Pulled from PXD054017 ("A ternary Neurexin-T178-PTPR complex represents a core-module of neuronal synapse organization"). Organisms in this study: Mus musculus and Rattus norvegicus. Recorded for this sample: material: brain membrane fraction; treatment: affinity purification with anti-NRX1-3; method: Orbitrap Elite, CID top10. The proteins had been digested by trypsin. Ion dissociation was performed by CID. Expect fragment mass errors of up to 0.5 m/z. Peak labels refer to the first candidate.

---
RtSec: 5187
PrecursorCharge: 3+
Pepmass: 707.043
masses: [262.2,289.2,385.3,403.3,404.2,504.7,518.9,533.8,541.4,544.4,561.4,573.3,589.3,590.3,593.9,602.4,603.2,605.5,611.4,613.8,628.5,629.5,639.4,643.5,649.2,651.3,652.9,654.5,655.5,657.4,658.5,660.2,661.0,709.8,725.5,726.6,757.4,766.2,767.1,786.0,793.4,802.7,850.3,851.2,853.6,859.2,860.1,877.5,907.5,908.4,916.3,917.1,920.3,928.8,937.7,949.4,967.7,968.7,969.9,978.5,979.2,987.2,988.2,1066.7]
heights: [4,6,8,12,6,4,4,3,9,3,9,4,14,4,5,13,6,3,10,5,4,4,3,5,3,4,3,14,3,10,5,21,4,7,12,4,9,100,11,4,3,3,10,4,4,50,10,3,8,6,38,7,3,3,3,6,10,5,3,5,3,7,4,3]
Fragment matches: b2 at 289.2, b3-H2O at 385.3, b3 at 403.3, y10²⁺ at 533.8, y5 at 541.4, a4 at 561.4, b4 at 589.3, b4 isotope at 590.3, y11²⁺ at 602.4, y16³⁺ at 611.4, y6 at 654.5, y6 isotope at 655.5, y12²⁺ or y17³⁺ at 660.2, y7 at 725.5, y7 isotope at 726.6, y14-NH3²⁺ or y14-H2O²⁺ at 757.4, y14²⁺ at 766.2, y15-H2O²⁺ or b14-NH3²⁺ at 850.3, y8 at 853.6, y15²⁺ at 859.2, y16²⁺ or b7 at 916.3, b16²⁺ at 937.7, y9 at 967.7, y9 isotope at 968.7, b17²⁺ at 987.2, y10 at 1066.7
Top hit: [Formyl]-LFNWIVDHVNQALHSAVK
Confidence: probable
Molecular formula: C98H147N27O26 | Calculated mass: 2118.1011 Da | Intensity explained: 67% | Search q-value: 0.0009 | Source protein: Unconventional myosin-Va (Myo5a, Q99104) | Observed mass: 2118.107 Da | Stretches of unproven order: L1-F2, I5-D7, H14-A16